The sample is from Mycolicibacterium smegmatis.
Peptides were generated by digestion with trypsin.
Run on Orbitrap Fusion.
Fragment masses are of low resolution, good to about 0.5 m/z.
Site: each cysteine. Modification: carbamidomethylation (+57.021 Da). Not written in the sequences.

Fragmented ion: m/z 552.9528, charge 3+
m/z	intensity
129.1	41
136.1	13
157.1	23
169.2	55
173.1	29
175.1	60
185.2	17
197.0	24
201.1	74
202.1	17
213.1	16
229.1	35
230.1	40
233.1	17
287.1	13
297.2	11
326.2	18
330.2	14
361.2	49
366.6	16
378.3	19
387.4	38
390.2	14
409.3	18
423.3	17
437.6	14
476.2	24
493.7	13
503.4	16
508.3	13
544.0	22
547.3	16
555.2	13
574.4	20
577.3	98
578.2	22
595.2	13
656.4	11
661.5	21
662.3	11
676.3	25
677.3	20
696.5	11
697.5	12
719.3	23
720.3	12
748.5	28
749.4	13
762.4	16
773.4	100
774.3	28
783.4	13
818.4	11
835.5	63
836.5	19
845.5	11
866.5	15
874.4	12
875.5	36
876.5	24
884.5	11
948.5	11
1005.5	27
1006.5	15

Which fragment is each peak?
773.4 is y7 | 577.3 is y5 | 201.1 is a2 | 175.1 is y1 | 361.2 is y3 | 230.1 is b4++ | 387.4 is y7++ | 229.1 is b2 | 774.3 is y7 iso1 | 676.3 is y6 | 476.2 is y4 | 157.1 is y1-H2O | 578.2 is y5 iso1 | 547.3 is parent-H2O+++ | 330.2 is b3 | 555.2 is b5 | 783.4 is b7 | 874.4 is y8 | 884.5 is b8

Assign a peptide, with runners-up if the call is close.
  VETKPDLTPVTDADR: firm

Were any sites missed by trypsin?
Missed cleavages: none.

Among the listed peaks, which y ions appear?
y1, y3, y4, y5, y6, y7 and y8.